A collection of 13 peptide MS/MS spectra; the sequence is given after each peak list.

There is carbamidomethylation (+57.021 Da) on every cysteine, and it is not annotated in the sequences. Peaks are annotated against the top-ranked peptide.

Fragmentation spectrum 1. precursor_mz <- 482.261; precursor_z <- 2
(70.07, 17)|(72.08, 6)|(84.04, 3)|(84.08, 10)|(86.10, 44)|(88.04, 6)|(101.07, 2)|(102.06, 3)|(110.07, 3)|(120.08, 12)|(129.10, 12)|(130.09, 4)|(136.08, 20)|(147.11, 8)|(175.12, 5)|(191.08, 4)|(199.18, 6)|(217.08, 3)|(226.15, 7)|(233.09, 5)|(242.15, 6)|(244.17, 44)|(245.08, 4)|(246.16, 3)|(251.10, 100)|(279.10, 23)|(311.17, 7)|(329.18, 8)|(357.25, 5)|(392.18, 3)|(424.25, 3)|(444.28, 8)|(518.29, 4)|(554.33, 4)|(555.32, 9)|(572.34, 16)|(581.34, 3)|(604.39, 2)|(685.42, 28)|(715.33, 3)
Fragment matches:
m/z 70.07: P immonium
m/z 84.04: Q-NH3 immonium
m/z 84.08: K-NH3 immonium
m/z 86.10: L/I immonium
m/z 88.04: a1+
m/z 101.07: Q immonium
m/z 129.10: y1-H2O+
m/z 130.09: y1-NH3+
m/z 136.08: Y immonium
m/z 147.11: y1+
m/z 226.15: y2-H2O+
m/z 242.15: internal-LQ
m/z 244.17: y2+
m/z 251.10: a2+
m/z 279.10: b2+
m/z 311.17: internal-LQS-H2O
m/z 329.18: internal-LQS
m/z 357.25: y3+
m/z 392.18: b3+
m/z 444.28: y4+
m/z 554.33: y5-H2O+
m/z 555.32: y5-NH3+
m/z 572.34: y5+
m/z 685.42: y6+
Candidate peptides: {"DYLQSLPK": "99%"}
Explained intensity: 85%
Backbone bonds with an ion: 6 of 7
Order not shown by the fragments: D1-Y2

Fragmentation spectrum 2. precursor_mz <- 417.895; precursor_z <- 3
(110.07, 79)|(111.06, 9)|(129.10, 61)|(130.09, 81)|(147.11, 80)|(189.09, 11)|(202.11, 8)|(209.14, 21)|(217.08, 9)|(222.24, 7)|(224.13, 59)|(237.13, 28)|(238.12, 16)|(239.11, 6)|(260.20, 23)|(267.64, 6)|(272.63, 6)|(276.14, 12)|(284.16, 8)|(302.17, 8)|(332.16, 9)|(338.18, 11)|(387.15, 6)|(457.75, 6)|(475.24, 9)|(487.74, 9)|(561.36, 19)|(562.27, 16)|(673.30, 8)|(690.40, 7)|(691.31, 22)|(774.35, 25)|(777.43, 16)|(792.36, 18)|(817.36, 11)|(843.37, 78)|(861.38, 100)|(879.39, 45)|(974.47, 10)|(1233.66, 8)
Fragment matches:
m/z 110.07: H immonium
m/z 129.10: y1-H2O+
m/z 130.09: y1-NH3+
m/z 147.11: y1+
m/z 189.09: internal-TS
m/z 209.14: a2+
m/z 217.08: internal-SE
m/z 237.13: b2+
m/z 238.12: b4++
m/z 239.11: internal-TH
m/z 260.20: y2+
m/z 272.63: b5-H2O++
m/z 338.18: b3+
m/z 457.75: y8++
m/z 475.24: b4+
m/z 487.74: b9-H2O++
m/z 561.36: y5+
m/z 562.27: b5+
m/z 673.30: b6-H2O+
m/z 690.40: y6+
m/z 691.31: b6+
m/z 774.35: b7-H2O+
m/z 777.43: y7+
m/z 792.36: b7+
m/z 861.38: b8-H2O+
m/z 879.39: b8+
m/z 974.47: b9-H2O+
Candidate peptides: {"HVTHSETSLIK": "99%"}
Explained intensity: 76%
Backbone bonds with an ion: 9 of 10
Order not shown by the fragments: H1-V2

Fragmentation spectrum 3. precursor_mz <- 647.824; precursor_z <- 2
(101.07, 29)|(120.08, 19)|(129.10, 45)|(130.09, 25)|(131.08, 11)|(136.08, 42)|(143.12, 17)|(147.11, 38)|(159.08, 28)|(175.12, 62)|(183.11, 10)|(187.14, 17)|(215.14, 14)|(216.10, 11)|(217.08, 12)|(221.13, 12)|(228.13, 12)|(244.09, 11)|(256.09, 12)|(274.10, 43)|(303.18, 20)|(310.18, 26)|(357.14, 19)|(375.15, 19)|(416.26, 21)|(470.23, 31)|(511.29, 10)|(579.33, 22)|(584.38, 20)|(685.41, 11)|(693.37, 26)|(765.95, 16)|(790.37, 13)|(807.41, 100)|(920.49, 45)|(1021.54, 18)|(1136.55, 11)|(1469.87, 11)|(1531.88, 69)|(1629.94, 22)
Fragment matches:
m/z 101.07: Q immonium
m/z 131.08: a2+
m/z 136.08: Y immonium
m/z 159.08: b2+
m/z 175.12: y1+
m/z 187.14: internal-TL-CO
m/z 215.14: internal-TL
m/z 217.08: internal-DT
m/z 228.13: internal-LN
m/z 256.09: b3-H2O+
m/z 274.10: b3+
m/z 303.18: y2+
m/z 357.14: b4-H2O+
m/z 375.15: b4+
m/z 416.26: y3+
m/z 579.33: y4+
m/z 693.37: y5+
m/z 807.41: y6+
m/z 920.49: y7+
m/z 1021.54: y8+
Candidate peptides: {"TGDTLNNYLQR": "99%"}
Explained intensity: 57%
Backbone bonds with an ion: 9 of 10
Order not shown by the fragments: T1-G2

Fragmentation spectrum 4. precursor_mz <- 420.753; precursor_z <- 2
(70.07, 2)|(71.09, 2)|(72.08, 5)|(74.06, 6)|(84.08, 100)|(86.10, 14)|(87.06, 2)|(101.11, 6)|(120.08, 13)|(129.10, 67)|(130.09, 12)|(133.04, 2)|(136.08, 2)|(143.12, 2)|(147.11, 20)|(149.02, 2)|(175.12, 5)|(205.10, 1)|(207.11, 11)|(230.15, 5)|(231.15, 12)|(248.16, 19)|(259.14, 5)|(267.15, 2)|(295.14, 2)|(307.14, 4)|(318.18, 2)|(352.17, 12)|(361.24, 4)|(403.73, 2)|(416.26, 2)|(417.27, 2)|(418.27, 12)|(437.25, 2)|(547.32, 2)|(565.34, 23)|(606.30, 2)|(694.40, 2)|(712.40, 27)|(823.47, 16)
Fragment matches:
m/z 74.06: T immonium
m/z 84.08: K-NH3 immonium
m/z 86.10: L/I immonium
m/z 101.11: a1+
m/z 120.08: F immonium
m/z 129.10: y1-H2O+
m/z 130.09: y1-NH3+
m/z 147.11: y1+
m/z 230.15: y2-H2O+
m/z 248.16: y2+
m/z 259.14: b2-NH3+
m/z 318.18: internal-FGL
m/z 352.17: internal-FFG
m/z 361.24: y3+
m/z 418.27: y4+
m/z 547.32: y5-H2O+
m/z 565.34: y5+
m/z 694.40: b6+
m/z 712.40: y6+
Candidate peptides: {"KFFGLTK": "99%"}
Explained intensity: 81%
Backbone bonds with an ion: 6 of 6
Order not shown by the fragments: none

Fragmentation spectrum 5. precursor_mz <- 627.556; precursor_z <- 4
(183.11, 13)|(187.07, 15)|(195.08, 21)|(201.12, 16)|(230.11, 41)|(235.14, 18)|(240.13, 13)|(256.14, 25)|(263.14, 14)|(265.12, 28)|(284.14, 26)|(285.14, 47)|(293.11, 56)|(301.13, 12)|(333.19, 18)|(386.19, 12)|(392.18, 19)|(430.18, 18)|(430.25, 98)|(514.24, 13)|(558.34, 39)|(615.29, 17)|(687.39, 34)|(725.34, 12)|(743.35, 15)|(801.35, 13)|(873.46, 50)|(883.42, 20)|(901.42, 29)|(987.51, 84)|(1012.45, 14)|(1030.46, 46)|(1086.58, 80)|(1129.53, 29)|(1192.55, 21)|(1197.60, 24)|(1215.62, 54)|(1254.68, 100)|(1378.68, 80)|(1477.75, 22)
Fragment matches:
m/z 187.07: internal-GE
m/z 230.11: b2+
m/z 235.14: internal-VY-CO
m/z 263.14: internal-VY
m/z 265.12: internal-YE-CO
m/z 284.14: internal-PW
m/z 285.14: internal-FH
m/z 293.11: internal-YE
m/z 301.13: internal-NW
m/z 333.19: y2+
m/z 386.19: internal-FHT
m/z 392.18: internal-EVY
m/z 430.25: y3+
m/z 514.24: b4+
m/z 558.34: y4+
m/z 615.29: b5+
m/z 687.39: y5+
m/z 725.34: b6-H2O+
m/z 743.35: b6+
m/z 873.46: y6+
m/z 901.42: b8+
m/z 987.51: y7+
m/z 1012.45: b9-H2O+
m/z 1030.46: b9+
m/z 1086.58: y8+
m/z 1129.53: b10+
m/z 1197.60: y9-H2O+
m/z 1215.62: y9+
m/z 1378.68: y10+
m/z 1477.75: y11+
Candidate peptides: {"TQFHTQTGEVYEVNWEKPWK": "99%"}
Explained intensity: 80%
Backbone bonds with an ion: 15 of 19
Order not shown by the fragments: T1-Q2, F3-H4, T7-G8, W19-K20

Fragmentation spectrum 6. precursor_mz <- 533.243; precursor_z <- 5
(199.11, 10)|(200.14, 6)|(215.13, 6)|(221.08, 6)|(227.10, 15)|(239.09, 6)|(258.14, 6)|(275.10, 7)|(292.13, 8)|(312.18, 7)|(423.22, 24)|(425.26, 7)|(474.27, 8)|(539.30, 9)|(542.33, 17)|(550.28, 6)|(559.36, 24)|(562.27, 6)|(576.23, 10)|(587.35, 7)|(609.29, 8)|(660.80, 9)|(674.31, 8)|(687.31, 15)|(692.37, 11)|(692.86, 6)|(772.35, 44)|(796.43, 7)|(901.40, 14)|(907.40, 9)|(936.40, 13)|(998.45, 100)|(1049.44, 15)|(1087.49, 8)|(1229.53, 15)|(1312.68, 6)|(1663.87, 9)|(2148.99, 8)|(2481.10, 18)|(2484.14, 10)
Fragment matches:
m/z 199.11: internal-PE-CO
m/z 227.10: internal-PE
m/z 258.14: y2-H2O+
m/z 275.10: b2-NH3+
m/z 292.13: b2+
m/z 423.22: y3+
m/z 562.27: y14+++
m/z 576.23: internal-PEYAD
m/z 609.29: y5+
m/z 660.80: y11++
m/z 772.35: y6+
m/z 901.40: y7+
m/z 998.45: y8+
m/z 1229.53: b10+
m/z 2481.10: y21-H2O+
Candidate peptides: {"YQGYHESIHNIANHPEYADFEK": "90%"}
Explained intensity: 56%
Backbone bonds with an ion: 9 of 21
Order not shown by the fragments: Y1-Q2, G3-I8, H9-N10, A12-H14, A18-D19, F20-K22

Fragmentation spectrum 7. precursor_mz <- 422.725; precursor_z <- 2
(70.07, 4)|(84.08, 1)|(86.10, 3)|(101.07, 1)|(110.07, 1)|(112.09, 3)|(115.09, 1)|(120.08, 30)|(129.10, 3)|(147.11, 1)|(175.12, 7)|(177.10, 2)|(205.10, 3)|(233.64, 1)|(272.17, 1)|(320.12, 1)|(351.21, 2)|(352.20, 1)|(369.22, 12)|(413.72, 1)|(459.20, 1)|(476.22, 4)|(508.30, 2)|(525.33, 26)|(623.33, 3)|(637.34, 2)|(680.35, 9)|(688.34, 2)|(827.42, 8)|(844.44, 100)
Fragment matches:
m/z 70.07: P immonium
m/z 112.09: R-NH3 immonium
m/z 120.08: F immonium
m/z 175.12: y1+
m/z 177.10: a2+
m/z 205.10: b2+
m/z 272.17: y2+
m/z 320.12: b3+
m/z 351.21: y3-H2O+
m/z 352.20: y3-NH3+
m/z 369.22: y3+
m/z 413.72: parent-H2O++
m/z 459.20: b4-NH3+
m/z 476.22: b4+
m/z 508.30: y4-NH3+
m/z 525.33: y4+
m/z 623.33: y5-NH3+
m/z 680.35: y6-NH3+
m/z 844.44: parent+
Candidate peptides: {"FGDRPPR": "99%"}
Explained intensity: 89%
Backbone bonds with an ion: 5 of 6
Order not shown by the fragments: F1-G2

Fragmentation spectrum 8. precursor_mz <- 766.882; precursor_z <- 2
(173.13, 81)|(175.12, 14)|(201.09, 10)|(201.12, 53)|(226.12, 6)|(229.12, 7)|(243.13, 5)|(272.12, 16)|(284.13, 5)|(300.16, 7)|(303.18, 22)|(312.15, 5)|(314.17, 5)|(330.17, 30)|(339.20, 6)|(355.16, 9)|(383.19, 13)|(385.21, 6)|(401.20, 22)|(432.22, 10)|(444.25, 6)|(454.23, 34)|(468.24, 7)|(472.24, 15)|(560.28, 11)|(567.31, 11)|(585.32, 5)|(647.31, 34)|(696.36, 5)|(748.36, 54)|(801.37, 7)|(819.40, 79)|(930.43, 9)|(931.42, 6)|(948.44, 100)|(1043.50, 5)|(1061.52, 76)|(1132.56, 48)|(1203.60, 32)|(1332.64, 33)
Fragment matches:
m/z 173.13: a2+
m/z 175.12: y1+
m/z 201.12: b2+
m/z 229.12: internal-VE
m/z 243.13: internal-LE
m/z 272.12: internal-EAA
m/z 300.16: internal-VEA
m/z 303.18: y2+
m/z 312.15: b3-H2O+
m/z 314.17: internal-ALE
m/z 330.17: b3+
m/z 383.19: b4-H2O+
m/z 385.21: internal-EAAL
m/z 401.20: b4+
m/z 432.22: y3+
m/z 444.25: a5+
m/z 454.23: b5-H2O+
m/z 472.24: b5+
m/z 560.28: y4+
m/z 567.31: b6-H2O+
m/z 585.32: b6+
m/z 647.31: y5+
m/z 696.36: b7-H2O+
m/z 748.36: y6+
m/z 819.40: y7+
m/z 930.43: y8-H2O+
m/z 931.42: y8-NH3+
m/z 948.44: y8+
m/z 1043.50: y9-H2O+
m/z 1061.52: y9+
m/z 1132.56: y10+
m/z 1203.60: y11+
m/z 1332.64: y12+
Candidate peptides: {"TVEAALEATSQEQR": "99%"}
Explained intensity: 95%
Backbone bonds with an ion: 12 of 13
Order not shown by the fragments: T1-V2

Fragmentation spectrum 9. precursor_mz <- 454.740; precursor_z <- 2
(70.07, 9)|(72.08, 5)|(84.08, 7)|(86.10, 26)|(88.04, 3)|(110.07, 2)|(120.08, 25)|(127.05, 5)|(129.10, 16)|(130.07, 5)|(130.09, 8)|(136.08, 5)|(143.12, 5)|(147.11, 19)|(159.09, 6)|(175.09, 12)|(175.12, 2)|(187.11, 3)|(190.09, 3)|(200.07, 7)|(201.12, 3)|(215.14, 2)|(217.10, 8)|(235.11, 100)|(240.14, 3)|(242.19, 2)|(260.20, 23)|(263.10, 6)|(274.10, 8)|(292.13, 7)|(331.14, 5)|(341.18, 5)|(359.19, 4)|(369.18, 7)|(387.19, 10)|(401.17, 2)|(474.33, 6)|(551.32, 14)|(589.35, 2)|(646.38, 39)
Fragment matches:
m/z 84.08: K-NH3 immonium
m/z 86.10: L/I immonium
m/z 88.04: a1+
m/z 120.08: F immonium
m/z 129.10: y1-H2O+
m/z 130.09: y1-NH3+
m/z 147.11: y1+
m/z 215.14: internal-TI
m/z 235.11: a2+
m/z 242.19: y2-H2O+
m/z 260.20: y2+
m/z 263.10: b2+
m/z 274.10: internal-GDT
m/z 292.13: a3+
m/z 387.19: internal-GDTI
m/z 474.33: y4+
m/z 589.35: y5+
m/z 646.38: y6+
Candidate peptides: {"DFGDTIIK": "99%"}
Explained intensity: 73%
Backbone bonds with an ion: 5 of 7
Order not shown by the fragments: D1-F2, T5-I6

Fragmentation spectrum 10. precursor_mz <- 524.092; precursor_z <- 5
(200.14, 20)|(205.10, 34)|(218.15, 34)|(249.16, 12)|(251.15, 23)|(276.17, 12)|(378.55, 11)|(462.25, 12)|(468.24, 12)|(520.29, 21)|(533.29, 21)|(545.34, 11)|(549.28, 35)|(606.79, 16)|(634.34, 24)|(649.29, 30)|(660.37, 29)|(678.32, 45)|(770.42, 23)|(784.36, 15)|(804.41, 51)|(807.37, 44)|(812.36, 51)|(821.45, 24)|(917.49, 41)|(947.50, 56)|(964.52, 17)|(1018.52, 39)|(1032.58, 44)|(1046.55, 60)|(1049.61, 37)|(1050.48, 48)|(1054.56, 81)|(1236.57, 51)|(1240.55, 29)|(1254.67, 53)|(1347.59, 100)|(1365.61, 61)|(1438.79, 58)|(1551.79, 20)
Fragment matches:
m/z 200.14: y2-H2O+
m/z 218.15: y2+
m/z 770.42: y14++
m/z 804.41: y7+
m/z 917.49: y8+
m/z 947.50: b8-NH3+
m/z 964.52: b8+
m/z 1054.56: y9+
m/z 1254.67: y11+
m/z 1438.79: y13+
Candidate peptides: {"KVEHLKDNITALSIHLTDEQIAK": "90%"}
Explained intensity: 31%
Backbone bonds with an ion: 8 of 22
Order not shown by the fragments: K1-N8, A11-L12, S13-I14, T17-I21, A22-K23

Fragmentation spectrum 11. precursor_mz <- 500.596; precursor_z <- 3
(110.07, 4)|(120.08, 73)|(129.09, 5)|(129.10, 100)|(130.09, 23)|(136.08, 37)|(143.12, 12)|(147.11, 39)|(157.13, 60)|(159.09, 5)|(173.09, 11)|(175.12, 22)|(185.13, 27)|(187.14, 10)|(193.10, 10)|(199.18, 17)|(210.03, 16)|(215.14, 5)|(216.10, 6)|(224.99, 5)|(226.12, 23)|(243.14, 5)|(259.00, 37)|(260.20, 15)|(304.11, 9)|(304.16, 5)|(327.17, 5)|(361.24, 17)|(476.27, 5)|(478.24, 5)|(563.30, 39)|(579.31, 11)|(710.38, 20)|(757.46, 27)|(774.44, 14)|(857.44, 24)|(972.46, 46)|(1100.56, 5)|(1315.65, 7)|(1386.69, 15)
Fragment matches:
m/z 120.08: F immonium
m/z 129.10: y1-H2O+
m/z 130.09: y1-NH3+
m/z 147.11: y1+
m/z 157.13: a2+
m/z 173.09: internal-AT
m/z 185.13: b2+
m/z 187.14: internal-TI-CO
m/z 215.14: internal-TI
m/z 216.10: internal-TN
m/z 243.14: internal-NK
m/z 260.20: y2+
m/z 304.11: internal-SDT
m/z 361.24: y3+
m/z 476.27: y4+
m/z 563.30: y5+
m/z 710.38: y6+
m/z 857.44: y7+
m/z 972.46: y8+
m/z 1100.56: y9+
m/z 1315.65: y11+
m/z 1386.69: y12+
Candidate peptides: {"LATNKDFFSDTIK": "99%"}
Explained intensity: 69%
Backbone bonds with an ion: 11 of 12
Order not shown by the fragments: T3-N4

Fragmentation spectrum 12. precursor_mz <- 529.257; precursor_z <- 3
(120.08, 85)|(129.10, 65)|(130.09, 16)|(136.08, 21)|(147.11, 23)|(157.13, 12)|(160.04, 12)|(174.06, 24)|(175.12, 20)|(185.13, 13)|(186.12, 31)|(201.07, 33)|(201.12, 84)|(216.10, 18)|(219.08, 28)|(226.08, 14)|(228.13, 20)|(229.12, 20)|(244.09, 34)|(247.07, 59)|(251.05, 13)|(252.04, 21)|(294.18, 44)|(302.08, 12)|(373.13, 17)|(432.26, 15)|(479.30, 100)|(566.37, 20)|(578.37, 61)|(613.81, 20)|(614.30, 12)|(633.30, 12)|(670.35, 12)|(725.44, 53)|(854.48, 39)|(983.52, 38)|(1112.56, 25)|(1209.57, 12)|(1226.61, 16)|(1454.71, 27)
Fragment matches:
m/z 120.08: F immonium
m/z 129.10: y1-H2O+
m/z 130.09: y1-NH3+
m/z 147.11: y1+
m/z 186.12: internal-GK
m/z 201.12: internal-DI-CO
m/z 216.10: internal-NE-CO
m/z 219.08: a2+
m/z 226.08: internal-NE-H2O
m/z 228.13: internal-IN
m/z 229.12: internal-DI
m/z 244.09: internal-NE
m/z 247.07: b2+
m/z 294.18: y2+
m/z 373.13: internal-NEE
m/z 432.26: internal-FVGK
m/z 479.30: y4+
m/z 578.37: y5+
m/z 613.81: y10++
m/z 670.35: y11++
m/z 725.44: y6+
m/z 854.48: y7+
m/z 983.52: y8+
m/z 1112.56: y9+
m/z 1209.57: y10-NH3+
m/z 1226.61: y10+
m/z 1454.71: y12+
Candidate peptides: {"MDINEEEFVGKFK": "99%"}
Explained intensity: 81%
Backbone bonds with an ion: 11 of 12
Order not shown by the fragments: G10-K11

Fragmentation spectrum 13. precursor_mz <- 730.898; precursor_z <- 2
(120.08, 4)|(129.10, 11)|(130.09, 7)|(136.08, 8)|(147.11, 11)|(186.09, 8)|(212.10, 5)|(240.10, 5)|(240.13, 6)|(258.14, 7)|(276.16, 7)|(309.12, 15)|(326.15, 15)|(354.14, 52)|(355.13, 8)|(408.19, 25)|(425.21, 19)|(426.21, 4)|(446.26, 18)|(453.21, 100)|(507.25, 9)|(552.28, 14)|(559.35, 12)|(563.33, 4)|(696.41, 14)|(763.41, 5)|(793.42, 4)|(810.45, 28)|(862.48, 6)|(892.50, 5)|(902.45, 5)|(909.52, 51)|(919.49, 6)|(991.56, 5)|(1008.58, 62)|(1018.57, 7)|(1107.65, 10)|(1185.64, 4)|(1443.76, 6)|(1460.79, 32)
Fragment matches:
m/z 129.10: y1-H2O+
m/z 130.09: y1-NH3+
m/z 147.11: y1+
m/z 186.09: internal-AN
m/z 212.10: a3+
m/z 240.10: b3+
m/z 258.14: y2-H2O+
m/z 276.16: y2+
m/z 326.15: a4+
m/z 354.14: b4+
m/z 425.21: a5+
m/z 446.26: y4+
m/z 453.21: b5+
m/z 552.28: b6+
m/z 559.35: y5+
m/z 696.41: y6+
m/z 793.42: y7-NH3+
m/z 810.45: y7+
m/z 892.50: y8-NH3+
m/z 902.45: b9+
m/z 909.52: y8+
m/z 991.56: y9-NH3+
m/z 1008.58: y9+
m/z 1107.65: y10+
m/z 1185.64: b12+
m/z 1460.79: parent+
Candidate peptides: {"(pyro)-QGANVVVNHLGLEK": "99%"}
Explained intensity: 82%
Backbone bonds with an ion: 10 of 13
Order not shown by the fragments: Q1-A3, G11-L12

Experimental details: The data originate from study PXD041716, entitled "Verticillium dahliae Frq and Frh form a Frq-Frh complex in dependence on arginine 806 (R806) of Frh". The material is from Verticillium dahliae JR2. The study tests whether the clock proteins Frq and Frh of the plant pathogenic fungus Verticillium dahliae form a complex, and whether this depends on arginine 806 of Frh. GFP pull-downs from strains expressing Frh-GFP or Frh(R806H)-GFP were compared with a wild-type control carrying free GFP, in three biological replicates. Proteolytic enzyme: trypsin. Spectra were acquired on Q Exactive HF. Charge deconvolution was applied to those fragments whose charge was readable.